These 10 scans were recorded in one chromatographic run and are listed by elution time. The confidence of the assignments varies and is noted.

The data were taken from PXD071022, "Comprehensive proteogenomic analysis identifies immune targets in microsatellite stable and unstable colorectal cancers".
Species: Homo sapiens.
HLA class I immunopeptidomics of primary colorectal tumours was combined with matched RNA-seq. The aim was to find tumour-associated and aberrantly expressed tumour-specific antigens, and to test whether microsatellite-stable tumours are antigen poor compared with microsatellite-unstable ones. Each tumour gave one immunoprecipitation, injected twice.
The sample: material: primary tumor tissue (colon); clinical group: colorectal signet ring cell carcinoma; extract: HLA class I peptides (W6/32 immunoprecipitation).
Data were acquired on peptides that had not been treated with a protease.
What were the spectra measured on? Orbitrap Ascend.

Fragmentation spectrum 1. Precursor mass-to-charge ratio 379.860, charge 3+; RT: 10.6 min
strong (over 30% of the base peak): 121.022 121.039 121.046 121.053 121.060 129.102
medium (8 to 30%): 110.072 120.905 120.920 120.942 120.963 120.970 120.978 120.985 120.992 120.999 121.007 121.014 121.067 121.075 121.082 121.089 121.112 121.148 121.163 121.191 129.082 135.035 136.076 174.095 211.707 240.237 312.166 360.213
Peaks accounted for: -
ID: no reliable match

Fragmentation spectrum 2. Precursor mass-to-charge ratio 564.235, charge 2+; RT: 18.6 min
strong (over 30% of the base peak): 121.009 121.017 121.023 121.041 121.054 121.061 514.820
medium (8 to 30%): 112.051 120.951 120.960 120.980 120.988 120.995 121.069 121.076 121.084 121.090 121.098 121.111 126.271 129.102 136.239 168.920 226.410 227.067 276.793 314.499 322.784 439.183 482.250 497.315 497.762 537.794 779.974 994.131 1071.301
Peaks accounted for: -
ID: no reliable match

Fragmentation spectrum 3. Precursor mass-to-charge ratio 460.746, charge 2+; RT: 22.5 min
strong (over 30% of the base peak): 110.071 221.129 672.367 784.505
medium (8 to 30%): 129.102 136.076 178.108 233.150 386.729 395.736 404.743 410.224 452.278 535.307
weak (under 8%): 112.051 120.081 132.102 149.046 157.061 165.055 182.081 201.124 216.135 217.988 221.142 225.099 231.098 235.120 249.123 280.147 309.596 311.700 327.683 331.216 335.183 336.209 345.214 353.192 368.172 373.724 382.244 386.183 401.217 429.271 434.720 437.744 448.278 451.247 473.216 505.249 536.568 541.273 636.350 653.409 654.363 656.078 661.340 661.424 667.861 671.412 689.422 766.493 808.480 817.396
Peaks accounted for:
132.10 y1
233.15 y2
448.28 y4
535.31 y5
672.37 y6
410.22 y7(2+)
249.12 b2
386.18 b3
473.22 b4
654.36 y6-18
327.68 y6-18(2+)
401.22 y7-18(2+)
368.17 b3-18
221.13 a2
216.14 int(SK)
225.10 int(HS)
335.18 int(HSK-18)
353.19 int(HSK)
110.07 imm. H
120.08 imm. F
ID: TFHSKSTL, 95%

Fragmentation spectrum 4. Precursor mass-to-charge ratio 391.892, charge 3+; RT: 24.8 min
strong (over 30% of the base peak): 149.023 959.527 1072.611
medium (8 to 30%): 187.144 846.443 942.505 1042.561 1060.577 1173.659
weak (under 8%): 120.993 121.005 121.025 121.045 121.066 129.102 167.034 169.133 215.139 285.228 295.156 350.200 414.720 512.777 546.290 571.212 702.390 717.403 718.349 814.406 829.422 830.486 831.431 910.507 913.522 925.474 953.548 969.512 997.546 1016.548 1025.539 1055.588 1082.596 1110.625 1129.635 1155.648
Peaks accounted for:
546.29 y4
702.39 y5
831.43 y6
959.53 y7
1072.61 y8
215.14 b2
913.52 b7
1042.56 b8
814.41 y6-17
942.51 y7-17
1055.59 y8-17
1025.54 b8-17
512.78 b8-18(2+)
187.14 a2
1173.66 precursor
ID: TLKEREREL, 99%

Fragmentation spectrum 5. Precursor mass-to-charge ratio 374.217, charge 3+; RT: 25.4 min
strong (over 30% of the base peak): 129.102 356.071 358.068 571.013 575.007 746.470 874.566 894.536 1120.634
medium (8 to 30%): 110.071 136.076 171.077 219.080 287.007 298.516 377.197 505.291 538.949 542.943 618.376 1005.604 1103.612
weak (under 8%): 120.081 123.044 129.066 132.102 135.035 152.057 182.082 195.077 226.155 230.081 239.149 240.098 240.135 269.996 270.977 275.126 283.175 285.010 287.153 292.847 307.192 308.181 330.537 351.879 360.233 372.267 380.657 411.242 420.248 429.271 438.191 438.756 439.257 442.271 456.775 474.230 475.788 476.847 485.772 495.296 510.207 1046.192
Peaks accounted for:
377.20 y3
505.29 y4
618.38 y5
746.47 y6
874.57 y7
1005.60 y8
429.27 y7-17(2+)
219.08 a2
1120.63 precursor
ID: DMKKLKARM, 99%

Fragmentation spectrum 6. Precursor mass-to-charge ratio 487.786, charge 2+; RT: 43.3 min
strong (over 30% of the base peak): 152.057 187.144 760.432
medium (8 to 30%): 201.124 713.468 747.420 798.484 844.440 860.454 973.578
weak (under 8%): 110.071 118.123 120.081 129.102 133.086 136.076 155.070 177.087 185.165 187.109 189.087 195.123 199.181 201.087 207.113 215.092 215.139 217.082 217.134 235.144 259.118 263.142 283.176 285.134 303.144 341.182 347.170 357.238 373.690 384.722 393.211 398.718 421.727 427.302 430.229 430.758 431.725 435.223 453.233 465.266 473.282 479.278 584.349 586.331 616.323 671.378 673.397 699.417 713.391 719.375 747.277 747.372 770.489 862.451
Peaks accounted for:
177.09 y2
673.40 y6
760.43 y7
215.14 b2
430.23 b4
586.33 b5
699.42 b6
798.48 b7
187.14 a2
770.49 a7
187.11 int(VS)
201.12 int(IS)
ID: TISQRIVSA, 95%

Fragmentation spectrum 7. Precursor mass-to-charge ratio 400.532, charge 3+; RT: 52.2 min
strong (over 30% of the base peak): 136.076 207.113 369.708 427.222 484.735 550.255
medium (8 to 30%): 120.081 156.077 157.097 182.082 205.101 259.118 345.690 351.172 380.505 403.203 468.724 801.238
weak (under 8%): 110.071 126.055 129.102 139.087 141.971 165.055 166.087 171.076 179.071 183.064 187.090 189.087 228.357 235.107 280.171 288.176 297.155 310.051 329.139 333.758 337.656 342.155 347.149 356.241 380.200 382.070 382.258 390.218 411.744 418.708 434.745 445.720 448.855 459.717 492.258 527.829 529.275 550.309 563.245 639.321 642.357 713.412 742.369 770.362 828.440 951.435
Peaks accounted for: -
ID: unassigned

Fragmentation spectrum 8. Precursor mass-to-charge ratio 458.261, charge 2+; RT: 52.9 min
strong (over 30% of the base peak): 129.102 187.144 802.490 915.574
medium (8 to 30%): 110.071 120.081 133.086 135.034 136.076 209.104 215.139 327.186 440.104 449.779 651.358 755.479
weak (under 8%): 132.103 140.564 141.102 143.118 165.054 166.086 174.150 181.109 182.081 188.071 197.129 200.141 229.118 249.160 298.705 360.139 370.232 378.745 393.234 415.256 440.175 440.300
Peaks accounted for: -
ID: unassigned

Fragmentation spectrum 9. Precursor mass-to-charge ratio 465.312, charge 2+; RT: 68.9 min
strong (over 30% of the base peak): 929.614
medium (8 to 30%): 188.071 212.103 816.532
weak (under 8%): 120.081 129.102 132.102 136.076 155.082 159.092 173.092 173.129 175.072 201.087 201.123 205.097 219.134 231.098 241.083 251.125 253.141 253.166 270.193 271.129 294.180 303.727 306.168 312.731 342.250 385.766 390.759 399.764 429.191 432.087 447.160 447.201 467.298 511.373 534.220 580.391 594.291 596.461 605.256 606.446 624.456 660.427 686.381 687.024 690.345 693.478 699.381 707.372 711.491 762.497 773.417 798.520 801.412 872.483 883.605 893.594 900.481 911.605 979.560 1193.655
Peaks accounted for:
132.10 y1
219.13 y2
306.17 y3
660.43 y6
816.53 y7
270.19 b2
511.37 b4
624.46 b5
312.73 b5(2+)
711.49 b6
798.52 b7
399.76 b7(2+)
201.12 y2-18
253.17 b2-17
606.45 b5-18
303.73 b5-18(2+)
693.48 b6-18
390.76 b7-18(2+)
596.46 a5
929.61 precursor
ID: LRIKISSL, 95%

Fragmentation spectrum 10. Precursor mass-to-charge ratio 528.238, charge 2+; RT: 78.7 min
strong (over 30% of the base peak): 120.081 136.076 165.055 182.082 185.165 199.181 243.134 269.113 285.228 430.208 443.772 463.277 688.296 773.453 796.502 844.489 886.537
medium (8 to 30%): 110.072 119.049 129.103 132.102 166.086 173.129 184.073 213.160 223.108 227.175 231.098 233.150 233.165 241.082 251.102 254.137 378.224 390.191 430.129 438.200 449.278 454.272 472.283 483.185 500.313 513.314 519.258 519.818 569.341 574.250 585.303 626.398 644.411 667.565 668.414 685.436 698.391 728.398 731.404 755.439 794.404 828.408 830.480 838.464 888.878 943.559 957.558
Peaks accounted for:
182.08 y1
269.11 y2
574.25 b5
688.30 b6
251.10 y2-18
241.08 b2-18
231.10 a2
430.21 int(PAFN)
120.08 imm. F
136.08 imm. Y
ID: EEPAFNVSY, 90%